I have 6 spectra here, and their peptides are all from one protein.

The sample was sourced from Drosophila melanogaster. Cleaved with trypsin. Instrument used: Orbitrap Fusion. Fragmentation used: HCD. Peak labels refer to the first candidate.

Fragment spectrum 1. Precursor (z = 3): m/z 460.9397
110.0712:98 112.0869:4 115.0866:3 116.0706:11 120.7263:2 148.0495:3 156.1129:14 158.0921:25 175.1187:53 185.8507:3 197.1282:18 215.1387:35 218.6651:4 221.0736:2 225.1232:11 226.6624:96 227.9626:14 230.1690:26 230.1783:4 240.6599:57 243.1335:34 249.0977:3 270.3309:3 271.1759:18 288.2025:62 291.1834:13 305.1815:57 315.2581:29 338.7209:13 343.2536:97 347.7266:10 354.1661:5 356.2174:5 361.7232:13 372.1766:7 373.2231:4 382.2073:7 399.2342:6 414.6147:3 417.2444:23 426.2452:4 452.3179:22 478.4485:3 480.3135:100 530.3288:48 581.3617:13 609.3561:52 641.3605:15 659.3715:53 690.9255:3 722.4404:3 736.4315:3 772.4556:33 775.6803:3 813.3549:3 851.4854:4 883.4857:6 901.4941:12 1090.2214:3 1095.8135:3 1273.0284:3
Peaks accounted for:
- y1 +R, 175.1187
- y2 +L, 288.2025
- y3 +E, 417.2444
- y4 +L, 530.3288
- y5 +E, 659.3715
- y6 +L, 772.4556
- y7 +E, 901.4941
- b1 +[TMT6plex]-L, 343.2536
- b2 +H, 480.3135
- b2^2, 240.6599
- b3 +E, 609.3561
- b3^2, 305.1815
- b4 +L, 722.4404
- b4^2, 361.7232
- b5 +E, 851.4854
- b5^2, 426.2452
- y1-NH3, 158.0921
- y2-NH3, 271.1759
- y3-H2O, 399.2342
- y5-H2O, 641.3605
- y7-H2O, 883.4857
- a1, 315.2581
- a2, 452.3179
- a3, 581.3617
- int. EL-CO, 215.1387
- int. EL-H2O, 225.1232
- int. EL, 243.1335
- int. ELE-H2O, 354.1661
- int. LEL, 356.2174
- int. ELE, 372.1766
- H immonium, 110.0712
- R-NH3 immonium, 112.0869
- intact tag, 230.1690
Peptide: [TMT6plex]-LHELELELR, probability 0.99

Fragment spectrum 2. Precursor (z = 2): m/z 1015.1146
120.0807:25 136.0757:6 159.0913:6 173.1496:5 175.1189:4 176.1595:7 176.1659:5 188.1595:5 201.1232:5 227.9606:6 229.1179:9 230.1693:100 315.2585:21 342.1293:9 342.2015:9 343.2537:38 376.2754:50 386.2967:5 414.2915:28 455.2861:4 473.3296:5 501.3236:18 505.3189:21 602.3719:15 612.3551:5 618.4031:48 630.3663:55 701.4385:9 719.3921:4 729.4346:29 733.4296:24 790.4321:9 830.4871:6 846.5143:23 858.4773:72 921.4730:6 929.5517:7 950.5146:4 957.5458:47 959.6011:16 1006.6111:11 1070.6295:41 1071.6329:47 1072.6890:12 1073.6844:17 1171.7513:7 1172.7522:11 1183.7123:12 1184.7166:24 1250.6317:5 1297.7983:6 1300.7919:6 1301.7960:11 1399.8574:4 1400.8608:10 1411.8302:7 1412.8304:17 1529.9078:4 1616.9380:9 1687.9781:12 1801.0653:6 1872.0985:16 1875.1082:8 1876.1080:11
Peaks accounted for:
- y1 +K[TMT6plex], 376.2754
- y2 +E, 505.3189
- y3 +L, 618.4031
- y4 +D, 733.4296
- y5 +I, 846.5143
- y6 +I, 959.6011
- y7 +L, 1072.6890
- y8 +V, 1171.7513
- y9 +E, 1300.7919
- y10 +V, 1399.8574
- b1 +[TMT6plex]-L, 343.2537
- b2 +A, 414.2915
- b3 +S, 501.3236
- b4 +E, 630.3663
- b5 +V, 729.4346
- b6 +E, 858.4773
- b7 +V, 957.5458
- b8 +L, 1070.6295
- b9 +I, 1183.7123
- b11 +ID, 1411.8302
- b4-H2O, 612.3551
- a1, 315.2585
- a2, 386.2967
- a3, 473.3296
- a4, 602.3719
- a5, 701.4385
- a6, 830.4871
- a7, 929.5517
- int. EV-CO, 201.1232
- int. EV, 229.1179
- int. EVL, 342.2015
- int. EVLI, 455.2861
- intact tag, 230.1693
- b8 M+1, 1071.6329
Peptide: [TMT6plex]-LASEVEVLIIDLEK[TMT6plex], probability 0.99

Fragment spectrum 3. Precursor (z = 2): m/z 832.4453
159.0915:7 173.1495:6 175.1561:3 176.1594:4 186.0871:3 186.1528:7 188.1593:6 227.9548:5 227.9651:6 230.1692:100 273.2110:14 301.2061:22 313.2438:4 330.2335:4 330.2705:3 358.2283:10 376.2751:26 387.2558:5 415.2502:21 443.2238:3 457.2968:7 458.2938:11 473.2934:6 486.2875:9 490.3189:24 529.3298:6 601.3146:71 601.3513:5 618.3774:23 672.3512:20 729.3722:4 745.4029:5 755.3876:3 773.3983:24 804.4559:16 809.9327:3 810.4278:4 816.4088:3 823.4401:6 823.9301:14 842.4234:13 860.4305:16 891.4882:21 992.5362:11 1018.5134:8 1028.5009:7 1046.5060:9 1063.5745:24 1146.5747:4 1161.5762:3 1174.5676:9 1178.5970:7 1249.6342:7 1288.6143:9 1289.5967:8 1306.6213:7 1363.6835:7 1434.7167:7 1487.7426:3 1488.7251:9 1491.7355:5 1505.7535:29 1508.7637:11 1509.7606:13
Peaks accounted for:
- y1 +K[TMT6plex], 376.2751
- y2 +N, 490.3189
- y3 +Q, 618.3774
- y4 +W, 804.4559
- y5 +S, 891.4882
- y6 +T, 992.5362
- y7 +A, 1063.5745
- y8 +D, 1178.5970
- y9 +A, 1249.6342
- y10 +N, 1363.6835
- b1 +[TMT6plex]-A, 301.2061
- b2 +N, 415.2502
- b3 +A, 486.2875
- b4 +D, 601.3146
- b5 +A, 672.3512
- b6 +T, 773.3983
- b7 +S, 860.4305
- b8 +W, 1046.5060
- b9 +Q, 1174.5676
- b10 +N, 1288.6143
- y2-NH3, 473.2934
- y3-NH3, 601.3513
- y8-NH3, 1161.5762
- b6-H2O, 755.3876
- b7-H2O, 842.4234
- b8-H2O, 1028.5009
- a1, 273.2110
- a2, 387.2558
- a3, 458.2938
- a6, 745.4029
- a8, 1018.5134
- a9, 1146.5747
- p-H2O^2, 823.4401
- p-NH3^2, 823.9301
- int. NA, 186.0871
- W immonium, 159.0915
- intact tag, 230.1692
Peptide: [TMT6plex]-ANADATSWQNK[TMT6plex], probability 0.99

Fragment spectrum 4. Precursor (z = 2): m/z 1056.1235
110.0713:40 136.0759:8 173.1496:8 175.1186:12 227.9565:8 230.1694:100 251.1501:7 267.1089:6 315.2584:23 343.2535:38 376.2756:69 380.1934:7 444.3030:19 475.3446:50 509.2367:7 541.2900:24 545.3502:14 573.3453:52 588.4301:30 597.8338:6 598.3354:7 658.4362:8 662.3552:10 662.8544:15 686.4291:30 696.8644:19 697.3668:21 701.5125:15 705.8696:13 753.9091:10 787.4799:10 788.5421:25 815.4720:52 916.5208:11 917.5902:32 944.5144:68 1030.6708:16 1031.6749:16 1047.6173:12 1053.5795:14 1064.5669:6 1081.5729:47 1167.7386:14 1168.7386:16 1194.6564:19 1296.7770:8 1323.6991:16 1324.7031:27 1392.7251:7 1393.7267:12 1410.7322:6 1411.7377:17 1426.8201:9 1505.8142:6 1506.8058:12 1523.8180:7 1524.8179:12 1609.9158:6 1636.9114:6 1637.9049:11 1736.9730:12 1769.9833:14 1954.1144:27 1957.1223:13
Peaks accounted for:
- y1 +K[TMT6plex], 376.2756
- y2 +V, 475.3446
- y3 +I, 588.4301
- y4 +L, 701.5125
- y5 +S, 788.5421
- y6 +E, 917.5902
- y7 +I, 1030.6708
- y8 +H, 1167.7386
- y9 +E, 1296.7770
- b1 +[TMT6plex]-I, 343.2535
- b2 +T, 444.3030
- b3 +E, 573.3453
- b4 +L, 686.4291
- b5 +E, 815.4720
- b6 +E, 944.5144
- b7 +H, 1081.5729
- b7^2, 541.2900
- b8 +I, 1194.6564
- b8^2, 597.8338
- b9 +E, 1323.6991
- b9^2, 662.3552
- b10 +S, 1410.7322
- b10^2, 705.8696
- b11 +L, 1523.8180
- b12 +I, 1636.9114
- b10-H2O, 1392.7251
- b10-H2O^2, 696.8644
- b11-H2O, 1505.8142
- a1, 315.2584
- a3, 545.3502
- a4, 658.4362
- a5, 787.4799
- a6, 916.5208
- a7, 1053.5795
- p-NH3^2, 1047.6173
- int. HI, 251.1501
- int. EH, 267.1089
- int. EHI, 380.1934
- int. LEEH, 509.2367
- H immonium, 110.0713
- intact tag, 230.1694
- b8^2 M+1, 598.3354
- b9^2 M+1, 662.8544
- b10-H2O^2 M+1, 697.3668
- y7 M+1, 1031.6749
- y8 M+1, 1168.7386
- b11 M+1, 1524.8179
- b12 M+1, 1637.9049
Peptide: [TMT6plex]-ITELEEHIESLIVK[TMT6plex], probability 0.99

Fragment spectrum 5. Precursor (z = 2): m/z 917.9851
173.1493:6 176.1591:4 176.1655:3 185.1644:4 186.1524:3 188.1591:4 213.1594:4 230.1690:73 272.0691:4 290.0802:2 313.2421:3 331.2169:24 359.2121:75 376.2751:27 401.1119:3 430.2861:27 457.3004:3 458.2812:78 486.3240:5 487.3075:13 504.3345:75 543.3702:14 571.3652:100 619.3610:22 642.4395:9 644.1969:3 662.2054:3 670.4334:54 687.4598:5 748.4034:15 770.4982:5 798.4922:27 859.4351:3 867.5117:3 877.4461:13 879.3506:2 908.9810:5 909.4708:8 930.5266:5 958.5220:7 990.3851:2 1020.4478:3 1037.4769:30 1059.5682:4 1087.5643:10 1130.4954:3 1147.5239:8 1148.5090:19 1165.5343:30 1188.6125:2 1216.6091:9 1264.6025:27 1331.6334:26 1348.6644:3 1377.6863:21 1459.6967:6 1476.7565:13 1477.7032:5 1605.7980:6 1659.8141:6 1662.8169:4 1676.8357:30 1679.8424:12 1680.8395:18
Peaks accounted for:
- y1 +K[TMT6plex], 376.2751
- y2 +Q, 504.3345
- y3 +D, 619.3610
- y4 +E, 748.4034
- y5 +E, 877.4461
- y6 +C[Carbamidomethyl], 1037.4769
- y7 +Q, 1165.5343
- y8 +V, 1264.6025
- y9 +L, 1377.6863
- y10 +V, 1476.7565
- b1 +[TMT6plex]-E, 359.2121
- b2 +V, 458.2812
- b3 +L, 571.3652
- b4 +V, 670.4334
- b5 +Q, 798.4922
- b6 +C[Carbamidomethyl], 958.5220
- b7 +E, 1087.5643
- b8 +E, 1216.6091
- b9 +D, 1331.6334
- b10 +Q, 1459.6967
- y2-H2O, 486.3240
- y2-NH3, 487.3075
- y5-H2O, 859.4351
- y6-NH3, 1020.4478
- y7-H2O, 1147.5239
- y7-NH3, 1148.5090
- a1, 331.2169
- a2, 430.2861
- a3, 543.3702
- a4, 642.4395
- a5, 770.4982
- a6, 930.5266
- a7, 1059.5682
- a8, 1188.6125
- p-H2O^2, 908.9810
- p-NH3^2, 909.4708
- int. VL-CO, 185.1644
- int. VL, 213.1594
- int. C[Carbamidomethyl]E-H2O, 272.0691
- int. C[Carbamidomethyl]E, 290.0802
- intact tag, 230.1690
Peptide: [TMT6plex]-EVLVQC[Carbamidomethyl]EEDQK[TMT6plex], probability 0.99

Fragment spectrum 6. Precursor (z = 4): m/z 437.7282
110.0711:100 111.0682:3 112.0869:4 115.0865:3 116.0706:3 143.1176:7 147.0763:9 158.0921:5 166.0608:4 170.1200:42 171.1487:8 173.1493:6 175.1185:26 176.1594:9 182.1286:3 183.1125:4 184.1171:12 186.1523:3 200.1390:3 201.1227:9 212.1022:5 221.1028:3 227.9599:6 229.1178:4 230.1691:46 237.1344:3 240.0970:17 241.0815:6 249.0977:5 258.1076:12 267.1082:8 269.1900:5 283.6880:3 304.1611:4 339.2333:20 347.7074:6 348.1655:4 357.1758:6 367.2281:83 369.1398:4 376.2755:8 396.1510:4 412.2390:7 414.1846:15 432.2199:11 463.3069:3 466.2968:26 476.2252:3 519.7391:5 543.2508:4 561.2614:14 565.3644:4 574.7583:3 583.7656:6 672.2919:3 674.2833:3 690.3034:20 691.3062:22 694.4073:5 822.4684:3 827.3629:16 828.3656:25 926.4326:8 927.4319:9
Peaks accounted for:
- y1 +R, 175.1185
- y2 +E, 304.1611
- y3 +Q, 432.2199
- y4 +E, 561.2614
- y5 +E, 690.3034
- y6 +H, 827.3629
- y6^2, 414.1846
- y7 +V, 926.4326
- b1 +[TMT6plex]-H, 367.2281
- b1^2, 184.1171
- b2 +V, 466.2968
- b3 +V, 565.3644
- b4 +E, 694.4073
- b4^2, 347.7074
- b5 +Q, 822.4684
- y1-NH3, 158.0921
- y4-H2O, 543.2508
- y5-H2O, 672.2919
- a1, 339.2333
- int. VE-CO, 201.1227
- int. VE, 229.1178
- int. VH, 237.1344
- int. EQ-H2O, 240.0970
- int. HE-H2O, 249.0977
- int. EQ, 258.1076
- int. HE, 267.1082
- int. VEQ, 357.1758
- int. HEE, 396.1510
- H immonium, 110.0711
- R-NH3 immonium, 112.0869
- intact tag, 230.1691
- y7 M+1, 927.4319
Peptide: [TMT6plex]-HVVEQVHEEQER, probability 0.99

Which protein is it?
Paramyosin, long form (Prm, P35415).

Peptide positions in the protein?
ANADATSWQNK (293-303), ITELEEHIESLIVK (326-339), LASEVEVLIIDLEK (350-363), LHELELELR (452-460), HVVEQVHEEQER (694-705), EVLVQCEEDQK (779-789).

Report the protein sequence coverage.
covered=71; length=879 residues; coverage=8%